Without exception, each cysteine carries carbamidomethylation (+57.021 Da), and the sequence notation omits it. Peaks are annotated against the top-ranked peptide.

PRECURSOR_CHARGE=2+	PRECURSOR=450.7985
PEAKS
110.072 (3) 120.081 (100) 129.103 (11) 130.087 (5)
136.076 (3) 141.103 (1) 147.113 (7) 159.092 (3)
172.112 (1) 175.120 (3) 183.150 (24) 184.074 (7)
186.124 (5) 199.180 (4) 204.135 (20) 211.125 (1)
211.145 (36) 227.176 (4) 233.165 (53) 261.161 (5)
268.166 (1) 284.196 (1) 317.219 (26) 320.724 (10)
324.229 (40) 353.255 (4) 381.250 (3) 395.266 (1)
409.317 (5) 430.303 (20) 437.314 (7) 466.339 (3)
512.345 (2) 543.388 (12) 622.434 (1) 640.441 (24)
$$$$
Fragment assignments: 120.081 [immonium F] | 129.103 [y1-H2O] | 130.087 [y1-NH3] | 147.113 [y1] | 183.150 [int LP-CO] | 186.124 [y2-H2O] | 199.180 [int LL-CO] | 204.135 [y2] | 211.145 [int LP] | 227.176 [int LL] | 233.165 [a2] | 261.161 [b2] | 284.196 [int LLG] | 317.219 [y3] | 320.724 [y6++] | 324.229 [int LPL] | 430.303 [y4] | 437.314 [int LPLL] | 543.388 [y5] | 640.441 [y6]
Possible sequences:
1. FLPLLLGK	firm, 99%
Modified residues: none
Elemental formula: C46H77N9O9
Share of listed intensity explained: 90%
Bonds covered: 6 of 7
Protein: Fungal specific transcription factor (col-26, Q1K639)
Protein positions: 459-466
Species: Neurospora crassa
Measured neutral mass: 899.582 Da
Order not shown by the fragments: F1-L2

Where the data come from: Biological source: Neurospora crassa. Conditions of this sample: strain: FGSC 2489; genotype: wild type; medium: Vogel's salts, pre-grown on 2% sucrose; treatment: cellobiose; dose: 0.5%; time: 2 minute. The protease used was trypsin. The instrument used was Q Exactive.